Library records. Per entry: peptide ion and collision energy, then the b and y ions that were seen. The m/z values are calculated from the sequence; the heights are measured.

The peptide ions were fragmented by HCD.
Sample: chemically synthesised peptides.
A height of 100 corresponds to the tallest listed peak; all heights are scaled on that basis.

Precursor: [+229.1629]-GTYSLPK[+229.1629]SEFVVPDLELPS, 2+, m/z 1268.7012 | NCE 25
203.103 (9) y2+; 316.187 (4) y3+; 388.239 (1) b2+; 551.303 (2) b3+; 638.335 (2) b4+; 711.406 (2) b9++;
751.419 (10) b5+; 770.393 (27) y7+; 784.940 (2) b10++; 834.474 (11) b11++; 869.461 (5) y8+; 884.008 (53) b12++;
932.535 (1) b13++; 990.048 (28) b14++; 1046.590 (11) b15++; 1111.111 (42) b16++; 1167.653 (100) b17++; 1205.729 (1) b7+;
1216.180 (2) b18++; 1667.941 (1) b11+; 1767.009 (3) b12+

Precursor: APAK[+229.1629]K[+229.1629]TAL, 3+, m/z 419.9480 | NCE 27
132.102 (22) y1+; 169.097 (22) b2+; 203.139 (12) y2+; 299.200 (23) b4++; 477.829 (79) b5++; 509.855 (46) y5++;
528.352 (39) b6++; 545.373 (100) y6++; 563.871 (20) b7++; 593.900 (49) y7++; 661.445 (23) y4+

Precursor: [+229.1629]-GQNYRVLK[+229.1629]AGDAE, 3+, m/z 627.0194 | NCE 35
148.060 (29) y1+; 219.098 (29) y2+; 287.192 (14) b1+; 415.250 (29) b2+; 424.732 (86) b5++; 529.293 (100) b3+;
675.883 (29) y10++; 692.357 (29) b4+; 796.933 (14) y12++; 819.441 (29) y6+; 932.525 (29) y7+; 1031.593 (29) y8+

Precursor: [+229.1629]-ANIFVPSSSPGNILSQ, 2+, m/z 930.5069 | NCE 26
147.076 (7) y1+; 234.108 (12) y2+; 347.193 (7) y3+; 460.277 (2) y4+; 528.334 (4) b3+; 675.403 (16) b4+;
728.394 (28) y7+; 774.471 (100) b5+; 815.426 (5) y8+; 958.556 (5) b7+; 1045.588 (6) b8+; 1086.543 (27) y11+;
1132.620 (25) b9+; 1400.737 (2) b12+; 1513.821 (4) b13+; 1626.905 (1) b14+

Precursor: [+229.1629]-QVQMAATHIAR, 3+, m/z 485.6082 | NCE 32
175.119 (20) y1+; 246.156 (13) y2+; 248.653 (31) y4++; 299.177 (22) y5++; 334.696 (9) y6++; 358.229 (33) b1+;
359.240 (32) y3+; 370.214 (12) y7++; 435.734 (5) y8++; 457.297 (51) b2+; 496.299 (44) y4+; 548.792 (4) b8++;
549.298 (1) y10++; 585.356 (100) b3+; 597.347 (49) y5+; 605.334 (2) b9++; 640.853 (3) b10++; 668.384 (65) y6+;
716.396 (44) b4+; 739.421 (51) y7+; 787.433 (23) b5+; 858.471 (16) b6+; 870.461 (26) y8+; 959.518 (9) b7+;
998.520 (3) y9+; 1097.588 (2) y10+

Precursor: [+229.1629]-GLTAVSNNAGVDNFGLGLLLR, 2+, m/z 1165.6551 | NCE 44
175.119 (51) y1+; 287.192 (81) b1+; 288.203 (11) y2+; 400.276 (66) b2+; 401.287 (12) y3+; 501.323 (100) b3+;
514.371 (4) y4+; 571.393 (12) y5+; 572.361 (93) b4+; 671.429 (44) b5+; 684.477 (5) y6+; 741.498 (10) y7+;
758.461 (16) b6+; 872.504 (13) b7+; 888.567 (12) y8+; 986.547 (18) b8+; 1002.609 (75) y9+; 1057.584 (7) b9+;
1114.605 (8) b10+; 1117.636 (6) y10+; 1213.674 (3) b11+; 1216.705 (2) y11+; 1273.726 (9) y12+; 1328.701 (3) b12+;
1344.763 (7) y13+; 1442.744 (3) b13+; 1458.806 (4) y14+; 1572.849 (3) y15+; 1659.881 (6) y16+; 1758.950 (2) y17+;
1759.918 (1) b16+; 1829.987 (1) y18+

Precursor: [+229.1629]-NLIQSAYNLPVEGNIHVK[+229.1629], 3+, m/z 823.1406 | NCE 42
306.705 (17) y3++; 344.213 (38) b1+; 376.276 (100) y1+; 457.297 (80) b2+; 475.344 (73) y2+; 513.301 (3) y7++;
570.381 (83) b3+; 612.403 (56) y3+; 698.440 (43) b4+; 725.487 (8) y4+; 785.472 (35) b5+; 856.509 (44) b6+;
896.552 (9) y6+; 1019.572 (17) b7+; 1025.594 (7) y7+; 1124.662 (2) y8+; 1133.615 (20) b8+; 1221.715 (8) y9+;
1246.699 (3) b9+

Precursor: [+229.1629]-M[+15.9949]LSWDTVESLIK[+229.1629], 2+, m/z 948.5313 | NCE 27
376.276 (100) y1+; 377.206 (28) b1+; 489.360 (32) y2+; 490.290 (25) b2+; 577.322 (19) b3+; 602.444 (12) y3+;
689.476 (41) y4+; 763.401 (17) b4+; 818.518 (32) y5+; 878.428 (54) b5+; 979.476 (10) b6+; 1018.635 (63) y7+;
1078.544 (12) b7+; 1133.661 (20) y8+; 1207.587 (13) b8+; 1319.741 (15) y9+; 1406.773 (14) y10+; 1519.857 (12) y11+;
1520.787 (19) b11+

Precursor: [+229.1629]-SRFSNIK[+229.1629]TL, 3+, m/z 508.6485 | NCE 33
132.102 (23) y1+; 233.150 (100) y2+; 237.155 (70) b2++; 310.690 (18) b3++; 317.202 (4) b1+; 354.206 (19) b4++;
411.227 (69) b5++; 467.769 (27) b6++; 473.303 (4) b2+; 590.407 (97) y3+; 620.372 (5) b3+; 646.398 (18) b7++;
696.922 (3) b8++; 703.492 (23) y4+; 817.534 (9) y5+; 821.447 (5) b5+; 904.567 (7) y6+; 934.531 (5) b6+

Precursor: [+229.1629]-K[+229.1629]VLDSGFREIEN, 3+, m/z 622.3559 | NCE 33
133.061 (12) y1+; 262.103 (2) y2+; 294.218 (20) b1++; 343.752 (24) b2++; 400.294 (21) b3++; 457.807 (100) b4++;
501.323 (7) b5++; 529.834 (12) b6++; 587.428 (2) b1+; 603.368 (13) b7++; 681.419 (1) b8++; 745.940 (1) b9++;
802.482 (2) b10++; 864.421 (2) y7+; 867.004 (3) b11++; 914.608 (1) b4+; 951.453 (18) y8+; 1066.480 (5) y9+;
1179.564 (3) y10+; 1278.632 (2) y11+

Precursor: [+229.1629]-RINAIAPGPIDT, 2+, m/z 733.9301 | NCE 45
120.066 (14) y1+; 235.092 (12) y2+; 386.271 (6) b1+; 434.782 (100) b6++; 445.229 (17) y4+; 483.308 (52) b7++;
499.355 (29) b2+; 511.819 (92) b8++; 560.345 (17) b9++; 599.304 (11) y6+; 613.398 (38) b3+; 684.435 (74) b4+;
797.519 (92) b5+; 868.557 (83) b6+; 965.609 (15) b7+; 1022.631 (86) b8+

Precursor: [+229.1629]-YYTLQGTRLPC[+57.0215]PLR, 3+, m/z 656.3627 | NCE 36
175.119 (100) y1+; 288.203 (3) y2+; 321.673 (9) y5++; 378.215 (4) y6++; 385.256 (15) y3+; 393.234 (39) b1+;
456.266 (3) y7++; 535.300 (4) y9++; 545.286 (6) y4+; 556.297 (19) b2+; 599.330 (8) y10++; 606.832 (33) b8++;
642.339 (83) y5+; 657.345 (58) b3+; 663.374 (17) b9++; 706.396 (9) y12++; 711.901 (3) b10++; 755.423 (30) y6+;
770.429 (39) b4+; 787.927 (28) y13++; 791.916 (62) b11++; 840.443 (13) b12++; 896.984 (38) b13++; 898.487 (26) b5+;
955.509 (7) b6+; 1056.556 (6) b7+

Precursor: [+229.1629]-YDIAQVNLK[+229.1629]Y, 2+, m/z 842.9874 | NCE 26
393.234 (14) b1+; 508.260 (57) b2+; 539.339 (17) y2+; 621.345 (20) b3+; 652.423 (8) y3+; 692.382 (18) b4+;
752.450 (100) b9++; 766.466 (24) y4+; 820.440 (22) b5+; 865.534 (15) y5+; 919.509 (16) b6+; 993.593 (10) y6+;
1033.552 (7) b7+; 1064.630 (18) y7+; 1146.636 (7) b8+; 1177.714 (24) y8+; 1292.741 (13) y9+